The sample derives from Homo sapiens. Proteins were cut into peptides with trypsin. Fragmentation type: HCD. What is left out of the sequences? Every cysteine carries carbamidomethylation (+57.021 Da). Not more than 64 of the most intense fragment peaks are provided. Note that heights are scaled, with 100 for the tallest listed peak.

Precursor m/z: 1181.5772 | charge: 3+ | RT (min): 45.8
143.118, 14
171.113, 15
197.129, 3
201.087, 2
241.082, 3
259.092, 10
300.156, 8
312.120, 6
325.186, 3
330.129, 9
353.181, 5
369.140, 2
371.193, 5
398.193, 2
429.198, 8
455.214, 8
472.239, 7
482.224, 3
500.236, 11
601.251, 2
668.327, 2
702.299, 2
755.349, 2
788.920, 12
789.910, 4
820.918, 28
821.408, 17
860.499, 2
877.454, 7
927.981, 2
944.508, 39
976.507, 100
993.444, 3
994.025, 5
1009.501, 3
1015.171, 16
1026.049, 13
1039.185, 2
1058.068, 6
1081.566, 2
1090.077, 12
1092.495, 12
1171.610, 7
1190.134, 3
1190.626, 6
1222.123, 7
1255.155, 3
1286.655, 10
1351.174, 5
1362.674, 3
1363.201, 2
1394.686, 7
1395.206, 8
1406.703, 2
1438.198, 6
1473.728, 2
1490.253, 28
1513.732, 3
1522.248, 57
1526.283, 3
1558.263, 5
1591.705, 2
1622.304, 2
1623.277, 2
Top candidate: GLEEAPASSEETYQVPTLPRPPTPGPVYEQM(ox)R (confidence 0.99)
Modifications: oxidation on M31
Elemental formula: C155H240N40O53S
Backbone bonds with an ion: 18 of 31
Taxon: Homo sapiens
Observed mass: 3541.710 Da
Interpreted peaks:
143.12: a2
171.11: b2
197.13: int(VP)
201.09: int(EA)
241.08: int(EE-H2O)
259.09: int(EE)
300.16: b3
312.12: int(EEA-H2O)
325.19: int(QVP)
330.13: int(EEA)
353.18: int(PTPG)
429.20: b4
472.24: a5
482.22: b5-H2O
500.24: b5
601.25: int(PASSEE)
668.33: b7
755.35: b8
788.92: y14-CH4SO^2
820.92: y14^2
877.45: y15^2
927.98: y16^2
944.51: y17-CH4SO^2
976.51: y17^2
1026.05: y18^2
1058.07: y19-CH4SO^2
1081.57: y19-NH3^2
1090.08: y19^2
1092.50: y9
1171.61: y20^2
1190.13: y21-CH4SO^2
1190.63: y21-CH4SO^2 iso1
1222.12: y21^2
1286.66: y22^2
1351.17: y23^2
1394.69: y24^2
1438.20: y25^2
1473.73: y26^2
1490.25: y27-CH4SO^2
1513.73: y27-NH3^2
1522.25: y27^2
1591.71: b15
1622.30: y29^2